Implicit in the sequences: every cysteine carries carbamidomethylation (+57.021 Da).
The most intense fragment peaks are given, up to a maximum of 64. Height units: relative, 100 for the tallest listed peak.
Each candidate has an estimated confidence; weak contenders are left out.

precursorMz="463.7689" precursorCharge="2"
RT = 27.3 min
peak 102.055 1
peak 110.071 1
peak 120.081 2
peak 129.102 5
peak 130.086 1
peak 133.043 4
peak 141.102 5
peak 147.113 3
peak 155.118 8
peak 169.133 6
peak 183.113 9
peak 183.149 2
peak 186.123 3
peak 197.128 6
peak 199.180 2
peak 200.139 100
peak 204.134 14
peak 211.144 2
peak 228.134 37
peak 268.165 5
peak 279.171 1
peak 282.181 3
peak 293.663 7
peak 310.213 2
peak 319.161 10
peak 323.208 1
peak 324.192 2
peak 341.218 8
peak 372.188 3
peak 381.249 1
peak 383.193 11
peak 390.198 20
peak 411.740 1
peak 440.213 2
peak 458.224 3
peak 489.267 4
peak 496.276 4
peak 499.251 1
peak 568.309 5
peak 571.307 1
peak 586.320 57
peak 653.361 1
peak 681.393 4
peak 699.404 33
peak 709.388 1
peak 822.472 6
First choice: NILPVADGK
Confidence: 0.99
Competing matches: none
Molecular formula: C41H71N11O13
Mass error: -0.0 ppm
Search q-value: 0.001
Observed mass: 925.523 Da
Termini: one end was not made by the enzyme
Peak labels: y1 +K = 147.113; y2 +G = 204.134; y3 +D = 319.161; y4 +A = 390.198; y5 +V = 489.267; y6 +P = 586.320; y6^2+ = 293.663; y7 +L = 699.404; b2 +NI = 228.134; b3 +L = 341.218; y1-H2O = 129.102; y1-NH3 = 130.086; y2-H2O = 186.123; y4-H2O = 372.188; y6-H2O = 568.309; y7-H2O = 681.393; b3-H2O = 323.208; b3-NH3 = 324.192; a2 = 200.139; int. PV-CO = 169.133; int. LP-CO = 183.149; int. PV = 197.128; int. LP = 211.144; int. PVA = 268.165; int. LPV = 310.213; int. LPVA = 381.249; int. PVAD = 383.193; int. PVADG = 440.213

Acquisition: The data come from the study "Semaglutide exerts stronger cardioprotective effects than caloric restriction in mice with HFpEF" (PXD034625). Derived from Mus musculus. Aged female mice were fed a high-fat diet with angiotensin II infusion to model HFpEF, then treated with semaglutide, vehicle or pair feeding, and compared with chow controls. Left ventricle and plasma proteomes were measured. Sample conditions: material: blood plasma. Peptides were generated by digestion with trypsin. Fragmentation type: HCD.